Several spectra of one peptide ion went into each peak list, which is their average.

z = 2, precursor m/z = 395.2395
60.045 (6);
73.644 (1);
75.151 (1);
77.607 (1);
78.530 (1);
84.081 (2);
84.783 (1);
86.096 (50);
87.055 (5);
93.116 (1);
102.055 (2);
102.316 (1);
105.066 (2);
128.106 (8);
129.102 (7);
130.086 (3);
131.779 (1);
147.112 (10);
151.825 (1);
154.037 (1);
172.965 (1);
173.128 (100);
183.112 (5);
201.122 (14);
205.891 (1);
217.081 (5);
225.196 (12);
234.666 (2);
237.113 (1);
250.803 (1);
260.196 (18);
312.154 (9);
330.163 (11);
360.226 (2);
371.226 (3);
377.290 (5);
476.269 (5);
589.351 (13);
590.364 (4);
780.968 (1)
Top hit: SILSELK
Confidence: moderate, 75%
Other possibilities: something unlisted [very weak, 25%]
Assigned peaks: a2 = 173.128; immonium L/I = 86.096; y2 = 260.196; b2 = 201.122; y5 = 589.351; int LSE = 330.163; y1 = 147.112; int LSE-H2O = 312.154; y1-H2O = 129.102; a1 = 60.045; y4 = 476.269; int SE = 217.081; b2-H2O = 183.112; y5 iso1 = 590.364; y1-NH3 = 130.086; y3-H2O = 371.226; immonium E = 102.055; immonium K-NH3 = 84.081

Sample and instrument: Derived from Mus musculus. Fragmentation was carried out by HCD.